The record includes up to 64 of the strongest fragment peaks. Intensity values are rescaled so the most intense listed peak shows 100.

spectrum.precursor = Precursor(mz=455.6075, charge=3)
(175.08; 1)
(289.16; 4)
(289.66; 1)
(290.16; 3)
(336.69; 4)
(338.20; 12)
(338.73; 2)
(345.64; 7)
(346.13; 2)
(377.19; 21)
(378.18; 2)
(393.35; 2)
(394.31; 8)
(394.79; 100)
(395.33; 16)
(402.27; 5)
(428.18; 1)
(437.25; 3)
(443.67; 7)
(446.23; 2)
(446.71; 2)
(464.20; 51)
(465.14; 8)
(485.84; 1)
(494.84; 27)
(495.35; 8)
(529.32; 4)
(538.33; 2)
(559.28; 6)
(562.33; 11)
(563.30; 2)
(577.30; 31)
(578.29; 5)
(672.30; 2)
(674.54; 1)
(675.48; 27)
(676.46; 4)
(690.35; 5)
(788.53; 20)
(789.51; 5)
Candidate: (+304.21)-SAVLLLSSDR [99%]
Calculated mass: 1363.7996 Da
Share of listed intensity explained: 85%
Bond coverage: 5 of 9
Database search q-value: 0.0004
Measured neutral mass: 1363.801 Da
Peak annotations:
(175.08; 1) ?
(289.16; 4) y5²⁺
(289.66; 1) ?
(290.16; 3) ?
(336.69; 4) y6-H2O²⁺
(338.20; 12) b4²⁺
(338.73; 2) ?
(345.64; 7) y6²⁺
(346.13; 2) ?
(377.19; 21) y3
(378.18; 2) y3 M+1
(393.35; 2) y7-H2O²⁺
(394.31; 8) ?
(394.79; 100) b5²⁺
(395.33; 16) ?
(402.27; 5) y7²⁺
(428.18; 1) ?
(437.25; 3) ?
(443.67; 7) ?
(446.23; 2) ?
(446.71; 2) ?
(464.20; 51) y4
(465.14; 8) y4 M+1
(485.84; 1) ?
(494.84; 27) b7²⁺
(495.35; 8) ?
(529.32; 4) b8-H2O²⁺
(538.33; 2) ?
(559.28; 6) y5-H2O
(562.33; 11) b3
(563.30; 2) b3 M+1
(577.30; 31) y5
(578.29; 5) y5 M+1
(672.30; 2) ?
(674.54; 1) ?
(675.48; 27) b4
(676.46; 4) b4 M+1
(690.35; 5) y6
(788.53; 20) b5
(789.51; 5) b5 M+1

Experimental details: Sample from Streptomyces formicae. Digestion protease: trypsin. MS2 spectra: CID, acquired on Orbitrap Eclipse. Fragments were measured at unit resolution, so match them within 0.5 m/z.